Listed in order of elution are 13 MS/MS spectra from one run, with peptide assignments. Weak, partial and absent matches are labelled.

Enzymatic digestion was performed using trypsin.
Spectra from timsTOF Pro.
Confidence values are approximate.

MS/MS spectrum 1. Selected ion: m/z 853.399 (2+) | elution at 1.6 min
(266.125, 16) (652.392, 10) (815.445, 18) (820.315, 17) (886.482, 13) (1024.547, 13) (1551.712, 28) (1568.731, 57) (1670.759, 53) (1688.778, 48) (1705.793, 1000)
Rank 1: HQADAC(cam)HAYQIVHR
How sure: probable
Not ruled out: n/a
Share of listed intensity explained: 91%
Cleavages seen: 5 of 13
Identified fragments: b2 266.13; y5 652.39; y6 815.45; b7 820.32; y7 886.48; y13-NH3 1551.71; y13 1568.73; parent 1705.79

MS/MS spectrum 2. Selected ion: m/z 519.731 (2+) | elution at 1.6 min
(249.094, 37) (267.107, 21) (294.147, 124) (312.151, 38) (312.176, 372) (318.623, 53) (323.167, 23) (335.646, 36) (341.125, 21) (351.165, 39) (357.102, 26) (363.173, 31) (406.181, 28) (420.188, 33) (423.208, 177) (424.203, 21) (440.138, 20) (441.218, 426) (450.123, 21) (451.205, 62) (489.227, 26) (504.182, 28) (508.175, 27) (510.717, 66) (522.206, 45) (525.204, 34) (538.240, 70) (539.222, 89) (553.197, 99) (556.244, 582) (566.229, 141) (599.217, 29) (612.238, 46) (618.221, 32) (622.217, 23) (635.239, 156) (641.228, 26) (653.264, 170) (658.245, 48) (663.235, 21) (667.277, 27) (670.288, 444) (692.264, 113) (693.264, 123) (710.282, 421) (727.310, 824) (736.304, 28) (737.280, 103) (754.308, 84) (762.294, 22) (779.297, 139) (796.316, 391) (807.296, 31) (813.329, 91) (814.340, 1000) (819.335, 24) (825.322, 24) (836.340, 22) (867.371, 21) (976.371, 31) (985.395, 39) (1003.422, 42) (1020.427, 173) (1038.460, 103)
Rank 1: (pyro)-QLSGNDEHR
How sure: secure
Not ruled out: n/a
Share of listed intensity explained: 64%
Cleavages seen: 6 of 8
Identified fragments: int. EH 267.11; b3-H2O 294.15; b3 312.15; y2 312.18; y5²⁺ 335.65; b4-H2O 351.17; y3-H2O 423.21; y3 441.22; y4-H2O 538.24; y4-NH3 539.22; y4 556.24; y5-NH3 653.26; y5 670.29; y6-NH3 710.28; y6 727.31; y7 814.34; parent 1038.46

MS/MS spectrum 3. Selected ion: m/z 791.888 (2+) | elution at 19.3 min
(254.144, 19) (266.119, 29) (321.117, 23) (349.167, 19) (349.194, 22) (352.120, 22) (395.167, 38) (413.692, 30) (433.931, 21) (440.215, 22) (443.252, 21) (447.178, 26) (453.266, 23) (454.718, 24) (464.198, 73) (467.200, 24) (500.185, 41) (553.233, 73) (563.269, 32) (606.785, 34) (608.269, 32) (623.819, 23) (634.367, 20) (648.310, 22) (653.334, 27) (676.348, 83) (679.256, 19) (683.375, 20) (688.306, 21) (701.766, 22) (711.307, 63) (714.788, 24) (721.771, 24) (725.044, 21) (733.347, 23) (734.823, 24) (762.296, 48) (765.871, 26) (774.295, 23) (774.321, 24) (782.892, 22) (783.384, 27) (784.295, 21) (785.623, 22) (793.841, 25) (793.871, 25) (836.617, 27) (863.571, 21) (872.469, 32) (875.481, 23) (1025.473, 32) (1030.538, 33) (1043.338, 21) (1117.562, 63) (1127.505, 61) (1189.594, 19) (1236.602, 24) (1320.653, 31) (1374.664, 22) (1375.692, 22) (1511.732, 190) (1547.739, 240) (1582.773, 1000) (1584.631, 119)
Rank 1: AHGEASTGPVLVDSDK
How sure: secure
Not ruled out: n/a
Share of listed intensity explained: 54%
Cleavages seen: 10 of 15
Identified fragments: y3 349.17; b4 395.17; y4-NH3 447.18; y4 464.20; b6 553.23; y5 563.27; y6 676.35; b8 711.31; parent-H2O²⁺ 782.89; parent-NH3²⁺ 783.38; y8 872.47; y10 1030.54; y11 1117.56; y14 1374.66; y15 1511.73; parent 1582.77

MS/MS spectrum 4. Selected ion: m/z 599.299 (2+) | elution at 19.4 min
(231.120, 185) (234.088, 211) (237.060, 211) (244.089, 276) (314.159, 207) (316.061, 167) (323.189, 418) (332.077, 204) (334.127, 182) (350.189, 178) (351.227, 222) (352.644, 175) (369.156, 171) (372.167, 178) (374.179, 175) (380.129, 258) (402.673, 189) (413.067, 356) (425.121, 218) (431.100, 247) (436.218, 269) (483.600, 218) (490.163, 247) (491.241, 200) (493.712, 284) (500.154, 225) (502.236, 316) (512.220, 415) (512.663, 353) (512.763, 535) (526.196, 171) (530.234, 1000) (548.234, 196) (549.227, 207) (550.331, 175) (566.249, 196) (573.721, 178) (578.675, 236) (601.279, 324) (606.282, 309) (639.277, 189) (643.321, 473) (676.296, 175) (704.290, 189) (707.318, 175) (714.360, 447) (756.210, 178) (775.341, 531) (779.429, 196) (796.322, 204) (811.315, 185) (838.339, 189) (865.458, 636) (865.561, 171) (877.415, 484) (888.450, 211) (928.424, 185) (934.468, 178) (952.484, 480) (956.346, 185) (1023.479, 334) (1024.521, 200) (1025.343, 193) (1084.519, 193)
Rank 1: SSASSFHAIYK
How sure: probable
Not ruled out: n/a
Share of listed intensity explained: 13%
Cleavages seen: 4 of 10
Identified fragments: b6-H2O 549.23; b7 704.29; b8 775.34; y7 865.46; y8-H2O 934.47; y8 952.48

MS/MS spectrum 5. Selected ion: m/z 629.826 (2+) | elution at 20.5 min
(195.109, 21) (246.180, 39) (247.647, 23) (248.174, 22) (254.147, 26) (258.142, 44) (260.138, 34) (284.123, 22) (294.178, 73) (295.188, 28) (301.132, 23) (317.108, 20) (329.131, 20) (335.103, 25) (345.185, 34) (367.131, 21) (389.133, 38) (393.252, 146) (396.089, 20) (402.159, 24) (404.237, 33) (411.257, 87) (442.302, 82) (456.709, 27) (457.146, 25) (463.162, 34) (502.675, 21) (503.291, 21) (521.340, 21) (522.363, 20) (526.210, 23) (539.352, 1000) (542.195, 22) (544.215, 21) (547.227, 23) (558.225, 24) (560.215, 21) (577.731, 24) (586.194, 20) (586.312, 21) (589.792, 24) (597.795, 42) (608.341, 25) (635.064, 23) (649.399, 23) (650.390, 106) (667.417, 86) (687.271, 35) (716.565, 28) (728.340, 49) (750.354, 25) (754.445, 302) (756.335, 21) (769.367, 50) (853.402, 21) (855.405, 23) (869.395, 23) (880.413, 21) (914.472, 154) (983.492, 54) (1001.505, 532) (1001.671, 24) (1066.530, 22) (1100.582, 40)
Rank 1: GTVSC(cam)SQPPVVK
How sure: secure
Not ruled out: n/a
Share of listed intensity explained: 67%
Cleavages seen: 8 of 11
Identified fragments: y2 246.18; b3 258.14; int. PPV 294.18; int. SC(cam)S 335.10; int. PPVV 393.25; y4 442.30; int. SC(cam)SQ 463.16; y5 539.35; y6-NH3 650.39; y6 667.42; y7 754.45; y8 914.47; y9-H2O 983.49; y9 1001.51; y10 1100.58

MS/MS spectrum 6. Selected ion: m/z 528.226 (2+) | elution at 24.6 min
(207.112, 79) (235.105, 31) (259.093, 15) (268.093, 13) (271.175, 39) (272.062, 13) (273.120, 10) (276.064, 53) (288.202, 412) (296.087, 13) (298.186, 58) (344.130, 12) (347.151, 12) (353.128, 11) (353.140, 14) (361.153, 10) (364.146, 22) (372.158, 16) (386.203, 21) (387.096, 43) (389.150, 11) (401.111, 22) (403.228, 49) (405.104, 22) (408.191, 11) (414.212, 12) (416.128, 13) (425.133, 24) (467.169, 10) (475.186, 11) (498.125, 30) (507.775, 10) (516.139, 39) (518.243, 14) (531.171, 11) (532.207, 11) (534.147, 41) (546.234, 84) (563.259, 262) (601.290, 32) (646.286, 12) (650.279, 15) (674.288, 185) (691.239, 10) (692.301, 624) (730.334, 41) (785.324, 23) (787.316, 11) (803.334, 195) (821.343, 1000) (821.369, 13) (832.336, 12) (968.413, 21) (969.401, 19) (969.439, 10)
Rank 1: SFEEC(cam)DIR
How sure: secure
Not ruled out: n/a
Share of listed intensity explained: 84%
Cleavages seen: 6 of 7
Identified fragments: a2 207.11; b2 235.11; int. EE 259.09; y2-NH3 271.18; int. C(cam)D 276.06; y2 288.20; b3 364.15; y3-NH3 386.20; int. EC(cam)D-H2O 387.10; int. C(cam)DI 389.15; y3 403.23; int. EC(cam)D 405.10; int. EEC(cam)D 534.15; y4-NH3 546.23; y4 563.26; y5-H2O 674.29; y5 692.30; y6-H2O 803.33; y6 821.34; y7 968.41

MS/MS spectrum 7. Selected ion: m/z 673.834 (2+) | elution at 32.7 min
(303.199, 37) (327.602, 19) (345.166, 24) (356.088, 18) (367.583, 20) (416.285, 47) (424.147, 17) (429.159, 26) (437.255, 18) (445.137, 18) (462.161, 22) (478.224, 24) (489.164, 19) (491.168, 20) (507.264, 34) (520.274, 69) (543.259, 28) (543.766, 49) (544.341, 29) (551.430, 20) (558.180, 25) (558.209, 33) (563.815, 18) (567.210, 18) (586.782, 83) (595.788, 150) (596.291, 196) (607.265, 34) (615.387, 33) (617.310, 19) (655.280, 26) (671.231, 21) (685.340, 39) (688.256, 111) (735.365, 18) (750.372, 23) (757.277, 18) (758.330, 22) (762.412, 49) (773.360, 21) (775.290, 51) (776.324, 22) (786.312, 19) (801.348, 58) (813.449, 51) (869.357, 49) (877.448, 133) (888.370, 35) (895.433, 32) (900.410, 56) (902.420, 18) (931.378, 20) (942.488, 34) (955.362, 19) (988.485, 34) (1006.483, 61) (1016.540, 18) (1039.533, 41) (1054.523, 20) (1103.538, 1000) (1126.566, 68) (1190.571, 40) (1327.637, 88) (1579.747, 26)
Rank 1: GVSPEDM(ox)AQLVGK
How sure: secure
Not ruled out: n/a
Share of listed intensity explained: 67%
Cleavages seen: 9 of 12
Identified fragments: y3 303.20; y4 416.29; int. SPED 429.16; int. DM(ox)AQ 462.16; int. PEDM(ox) 489.16; y10-H2O²⁺ 543.26; y10-NH3²⁺ 543.77; y5 544.34; y11-H2O²⁺ 586.78; y11²⁺ 595.79; y11²⁺ 13C 596.29; y6 615.39; int. PEDM(ox)AQ 688.26; y7 762.41; y8-CH4SO 813.45; y8 877.45; b9 931.38; y9-CH4SO 942.49; y9-H2O 988.49; y9 1006.48; y10-CH4SO 1039.53; y10 1103.54; y11-CH4SO 1126.57; y11 1190.57

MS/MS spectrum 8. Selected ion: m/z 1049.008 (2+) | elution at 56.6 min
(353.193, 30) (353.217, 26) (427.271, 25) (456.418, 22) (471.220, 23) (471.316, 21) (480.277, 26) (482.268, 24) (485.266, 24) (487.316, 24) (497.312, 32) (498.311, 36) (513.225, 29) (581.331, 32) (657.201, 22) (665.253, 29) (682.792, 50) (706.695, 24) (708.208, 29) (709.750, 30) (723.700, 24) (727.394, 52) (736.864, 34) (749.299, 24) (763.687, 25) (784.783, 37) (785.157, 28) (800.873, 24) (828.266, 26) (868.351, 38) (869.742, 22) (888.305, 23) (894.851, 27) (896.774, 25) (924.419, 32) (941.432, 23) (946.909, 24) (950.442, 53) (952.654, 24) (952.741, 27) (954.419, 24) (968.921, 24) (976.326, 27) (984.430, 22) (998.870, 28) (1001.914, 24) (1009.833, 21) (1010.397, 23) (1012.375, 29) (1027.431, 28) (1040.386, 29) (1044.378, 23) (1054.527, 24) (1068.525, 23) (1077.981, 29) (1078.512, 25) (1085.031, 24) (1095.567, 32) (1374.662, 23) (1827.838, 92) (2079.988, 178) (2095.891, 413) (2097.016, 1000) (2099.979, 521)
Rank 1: VVANLTEC(cam)DYTTNEQLVK
How sure: probable
Not ruled out: n/a
Share of listed intensity explained: 35%
Cleavages seen: 5 of 17
Identified fragments: b5-NH3 480.28; y4 487.32; b5 497.31; b6-NH3 581.33; b7 727.39; y13²⁺ 800.87; y16-NH3²⁺ 941.43; b9-H2O 984.43; y9 1095.57; y15 1827.84; parent 2097.02

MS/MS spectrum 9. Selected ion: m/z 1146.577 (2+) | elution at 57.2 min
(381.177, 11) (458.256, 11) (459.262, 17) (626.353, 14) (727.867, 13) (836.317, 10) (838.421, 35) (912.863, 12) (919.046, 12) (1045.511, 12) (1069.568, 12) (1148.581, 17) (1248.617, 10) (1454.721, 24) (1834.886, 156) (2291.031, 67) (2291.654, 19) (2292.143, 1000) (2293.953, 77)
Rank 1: SASVIPAPDPPSQPGTNLESTAR
How sure: uncertain
Not ruled out: n/a
Identified fragments: b5 458.26; b7 626.35; y14²⁺ 727.87; b9 838.42; y10 1045.51; y14 1454.72; y18 1834.89; parent 2292.14

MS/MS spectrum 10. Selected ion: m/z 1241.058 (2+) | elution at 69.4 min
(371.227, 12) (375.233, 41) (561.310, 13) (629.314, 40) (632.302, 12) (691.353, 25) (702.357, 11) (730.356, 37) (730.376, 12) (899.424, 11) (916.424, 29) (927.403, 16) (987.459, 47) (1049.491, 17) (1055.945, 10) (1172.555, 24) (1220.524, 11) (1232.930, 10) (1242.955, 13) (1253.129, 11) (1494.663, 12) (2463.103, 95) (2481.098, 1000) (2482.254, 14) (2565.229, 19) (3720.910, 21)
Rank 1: TAVVEETGEAGQEMTEEEWSLR
How sure: probable
Not ruled out: n/a
Share of listed intensity explained: 82%
Cleavages seen: 9 of 21
Identified fragments: b4 371.23; y3 375.23; y4 561.31; b6 629.31; b7 730.36; b9 916.42; b10 987.46; y8 1049.49; y18²⁺ 1055.95; b12 1172.56; y12 1494.66; parent 2481.10

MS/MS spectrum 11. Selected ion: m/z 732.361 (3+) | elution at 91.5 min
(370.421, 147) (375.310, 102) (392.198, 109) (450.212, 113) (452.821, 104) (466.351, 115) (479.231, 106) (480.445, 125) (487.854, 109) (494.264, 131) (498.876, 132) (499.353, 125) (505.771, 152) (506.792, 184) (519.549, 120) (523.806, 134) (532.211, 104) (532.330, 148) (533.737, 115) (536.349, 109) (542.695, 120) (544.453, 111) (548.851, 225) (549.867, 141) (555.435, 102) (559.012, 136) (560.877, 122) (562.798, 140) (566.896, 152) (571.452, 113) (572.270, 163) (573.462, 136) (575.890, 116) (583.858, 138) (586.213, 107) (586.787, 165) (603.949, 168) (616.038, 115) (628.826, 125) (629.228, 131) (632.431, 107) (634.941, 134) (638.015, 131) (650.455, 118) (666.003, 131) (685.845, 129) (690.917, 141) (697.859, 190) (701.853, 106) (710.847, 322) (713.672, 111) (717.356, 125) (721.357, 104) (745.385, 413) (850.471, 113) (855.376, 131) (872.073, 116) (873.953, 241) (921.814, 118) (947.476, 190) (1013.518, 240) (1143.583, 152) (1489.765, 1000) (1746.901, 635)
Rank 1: DDAFSGLPHLEYLFIESNK
How sure: probable
Not ruled out: n/a
Share of listed intensity explained: 25%
Cleavages seen: 4 of 18
Identified fragments: y12²⁺ 745.39; y7 850.47; y15²⁺ 873.95; y8 1013.52; y12 1489.77; y15 1746.90

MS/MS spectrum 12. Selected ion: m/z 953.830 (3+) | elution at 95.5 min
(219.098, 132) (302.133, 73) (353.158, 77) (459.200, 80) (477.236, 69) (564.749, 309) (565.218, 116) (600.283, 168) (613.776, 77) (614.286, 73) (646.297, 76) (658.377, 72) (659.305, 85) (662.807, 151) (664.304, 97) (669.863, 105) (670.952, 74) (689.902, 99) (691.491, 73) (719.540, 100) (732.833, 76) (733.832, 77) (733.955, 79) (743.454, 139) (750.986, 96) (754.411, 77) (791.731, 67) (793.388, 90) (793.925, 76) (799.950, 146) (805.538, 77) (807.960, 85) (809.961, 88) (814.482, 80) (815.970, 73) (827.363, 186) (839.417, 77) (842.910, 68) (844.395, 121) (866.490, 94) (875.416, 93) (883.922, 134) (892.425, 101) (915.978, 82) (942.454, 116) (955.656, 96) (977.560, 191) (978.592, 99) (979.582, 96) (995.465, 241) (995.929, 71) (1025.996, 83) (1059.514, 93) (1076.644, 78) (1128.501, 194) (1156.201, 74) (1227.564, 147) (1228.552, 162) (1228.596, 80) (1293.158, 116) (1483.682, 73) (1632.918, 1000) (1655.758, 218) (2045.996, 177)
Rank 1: SHGAPDVYSVDVPTGTSLVYALELLQK
How sure: probable
Not ruled out: n/a
Share of listed intensity explained: 48%
Cleavages seen: 11 of 26
Identified fragments: int. SVD 302.13; b4 353.16; int. YALE 477.24; b11²⁺ 564.75; b12²⁺ 614.29; b7-H2O 646.30; b13²⁺ 662.81; b7 664.30; b15-H2O²⁺ 732.83; y6 743.45; y15-H2O²⁺ 807.96; b8 827.36; y16²⁺ 866.49; b18²⁺ 892.43; y8 977.56; b10-H2O 995.47; y9 1076.64; b11 1128.50; b12 1227.56; b25²⁺ 1293.16; y15 1632.92; b20 2046.00

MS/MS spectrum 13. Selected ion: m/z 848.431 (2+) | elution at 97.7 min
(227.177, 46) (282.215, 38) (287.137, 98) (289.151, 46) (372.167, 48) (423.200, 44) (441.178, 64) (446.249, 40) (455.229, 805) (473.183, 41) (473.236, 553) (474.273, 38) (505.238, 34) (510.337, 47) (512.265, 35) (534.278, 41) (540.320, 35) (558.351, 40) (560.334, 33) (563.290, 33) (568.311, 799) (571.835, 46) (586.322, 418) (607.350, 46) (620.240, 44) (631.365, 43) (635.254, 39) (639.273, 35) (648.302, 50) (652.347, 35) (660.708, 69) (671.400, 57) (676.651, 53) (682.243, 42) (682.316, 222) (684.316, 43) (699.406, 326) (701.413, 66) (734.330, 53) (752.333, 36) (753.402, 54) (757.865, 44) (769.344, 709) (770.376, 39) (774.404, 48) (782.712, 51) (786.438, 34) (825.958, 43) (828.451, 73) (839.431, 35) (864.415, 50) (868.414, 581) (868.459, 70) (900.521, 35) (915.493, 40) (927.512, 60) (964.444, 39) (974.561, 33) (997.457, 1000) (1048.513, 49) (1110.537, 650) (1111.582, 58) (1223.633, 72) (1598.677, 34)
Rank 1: (pyro)-QFLTLLEVSTYNER
How sure: probable
Not ruled out: n/a
Share of listed intensity explained: 76%
Cleavages seen: 6 of 13
Identified fragments: int. LL 227.18; y2-NH3 287.14; b4-H2O 455.23; b4 473.24; b5-H2O 568.31; b5 586.32; y5 682.32; b6 699.41; y6-NH3 752.33; y6 769.34; b7 828.45; parent-H2O²⁺ 839.43; y7 868.41; b8 927.51; y8 997.46; y9 1110.54; y10 1223.63